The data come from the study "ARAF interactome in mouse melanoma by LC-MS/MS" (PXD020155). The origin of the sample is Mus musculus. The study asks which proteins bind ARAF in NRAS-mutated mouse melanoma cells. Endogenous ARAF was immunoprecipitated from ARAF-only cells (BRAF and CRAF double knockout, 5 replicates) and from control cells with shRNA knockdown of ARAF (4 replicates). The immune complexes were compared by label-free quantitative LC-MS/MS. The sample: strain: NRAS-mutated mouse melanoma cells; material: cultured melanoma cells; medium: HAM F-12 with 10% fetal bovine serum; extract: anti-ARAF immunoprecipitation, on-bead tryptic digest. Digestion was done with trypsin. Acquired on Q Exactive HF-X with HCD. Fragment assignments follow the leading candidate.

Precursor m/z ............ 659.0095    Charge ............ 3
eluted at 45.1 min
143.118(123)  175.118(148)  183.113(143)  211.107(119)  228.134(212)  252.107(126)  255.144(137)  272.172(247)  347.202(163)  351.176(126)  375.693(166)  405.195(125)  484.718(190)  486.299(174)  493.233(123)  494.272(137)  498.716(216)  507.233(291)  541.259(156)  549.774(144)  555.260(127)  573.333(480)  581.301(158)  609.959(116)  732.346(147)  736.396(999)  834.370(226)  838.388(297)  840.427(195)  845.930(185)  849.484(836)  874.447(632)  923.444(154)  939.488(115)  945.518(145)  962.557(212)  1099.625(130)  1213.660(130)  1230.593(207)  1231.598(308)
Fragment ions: y1 +R 175.118; y2 +P 272.172; y4 +TI 486.299; y5 +S 573.333; y6 +Y 736.396; y7 +L 849.484; y8 +L 962.557; y9 +H 1099.625; y10 +N 1213.660; y14 2+ 845.930; y15 2+ +G 874.447; b2 +LN 228.134; b9 2+ 507.233; y2-NH3 255.144; b2-NH3 211.107; b5-NH3 493.233; b9-NH3 2+ 498.716; b10-NH3 2+ 555.260
Assignment: LNGPQDHNHLLYSTIPR (99%)
PTMs: none
Formula: C87H135N27O26
Monoisotopic mass: 1974.0072 Da
Error: -0.2 ppm
Order not fixed by the main ion series: L1-N2, P4-H7, T14-I15
Another precursor seems to contribute: NHVPEQELEAVAQQKEE [z=3] - b2 252.107; b3 351.176; y3 405.195; y6 732.346; b7 834.370